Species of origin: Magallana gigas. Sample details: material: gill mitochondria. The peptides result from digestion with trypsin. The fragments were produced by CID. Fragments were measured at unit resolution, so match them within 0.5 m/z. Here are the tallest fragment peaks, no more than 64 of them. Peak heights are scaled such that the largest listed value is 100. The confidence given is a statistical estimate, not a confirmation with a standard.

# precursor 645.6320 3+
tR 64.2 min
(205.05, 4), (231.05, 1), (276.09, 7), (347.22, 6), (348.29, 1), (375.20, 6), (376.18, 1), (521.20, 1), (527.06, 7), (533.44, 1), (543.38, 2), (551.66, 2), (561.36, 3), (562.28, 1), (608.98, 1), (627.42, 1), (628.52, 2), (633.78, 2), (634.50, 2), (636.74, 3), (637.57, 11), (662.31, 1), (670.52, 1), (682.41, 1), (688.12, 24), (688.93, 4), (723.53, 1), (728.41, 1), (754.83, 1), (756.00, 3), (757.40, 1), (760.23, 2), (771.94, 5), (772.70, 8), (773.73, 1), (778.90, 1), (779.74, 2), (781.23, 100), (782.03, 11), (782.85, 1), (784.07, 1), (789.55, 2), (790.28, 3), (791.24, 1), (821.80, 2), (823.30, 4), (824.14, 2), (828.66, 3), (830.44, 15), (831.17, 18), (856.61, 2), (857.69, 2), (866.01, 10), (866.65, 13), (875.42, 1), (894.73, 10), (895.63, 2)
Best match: FGAVWTGDNMGEWSHLK
Reliability: confident, 99%
Formula: C88H123N23O25S
Share of listed intensity explained: 62%
Bond coverage: 5 of 16
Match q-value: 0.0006
Peak identities: b2 (205.05) | b3 (276.09) | a4 (347.22) | b4 (375.20) | b4 13C (376.18) | b5 (561.36) | b5 13C (562.28) | y11 2+ (637.57) | y12 2+ (688.12) | y13-H2O 2+ (771.94) | y13 2+ (781.23) | y14 2+ (830.44) | y15 2+ (866.01) | y16 2+ or b16 2+ (894.73)